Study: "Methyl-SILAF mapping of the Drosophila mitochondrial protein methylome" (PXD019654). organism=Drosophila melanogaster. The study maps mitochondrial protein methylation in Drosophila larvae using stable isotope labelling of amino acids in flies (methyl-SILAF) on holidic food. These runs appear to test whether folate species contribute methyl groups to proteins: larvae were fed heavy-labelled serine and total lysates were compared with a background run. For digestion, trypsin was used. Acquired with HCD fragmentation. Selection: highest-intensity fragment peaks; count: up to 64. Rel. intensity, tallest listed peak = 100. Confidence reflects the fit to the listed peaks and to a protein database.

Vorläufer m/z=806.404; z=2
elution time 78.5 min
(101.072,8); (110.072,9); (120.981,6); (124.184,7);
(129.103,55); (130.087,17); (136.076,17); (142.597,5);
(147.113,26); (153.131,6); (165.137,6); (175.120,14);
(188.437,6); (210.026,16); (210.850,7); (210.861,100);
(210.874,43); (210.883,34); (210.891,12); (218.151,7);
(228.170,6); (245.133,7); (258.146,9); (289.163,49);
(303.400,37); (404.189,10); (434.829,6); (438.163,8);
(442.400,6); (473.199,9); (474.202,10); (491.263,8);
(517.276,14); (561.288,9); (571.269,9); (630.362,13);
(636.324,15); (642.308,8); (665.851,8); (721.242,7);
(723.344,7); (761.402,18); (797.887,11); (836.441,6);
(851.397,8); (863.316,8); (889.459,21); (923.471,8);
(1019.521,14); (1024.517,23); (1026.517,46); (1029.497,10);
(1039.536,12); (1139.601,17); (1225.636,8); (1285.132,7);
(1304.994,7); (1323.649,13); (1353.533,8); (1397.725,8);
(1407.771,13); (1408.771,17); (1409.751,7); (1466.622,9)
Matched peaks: y1 (175.12), y3 (289.16), y4 (404.19), y5 (517.28), y6 (630.36), y7 (761.40), y8 (889.46), y9 (1026.52), y10 (1139.60), b4 (473.20), b6 (723.34), b7 (851.40), b11 (1323.65), precursor-17^2 (797.89), immonium Q (101.07), immonium H (110.07)
Top hit: KDNDIHQMIIDGGR
Assignment confidence: 99%
PTMs: none
Molecular formula: C66H110N22O23S
Bonds covered: 9 of 13
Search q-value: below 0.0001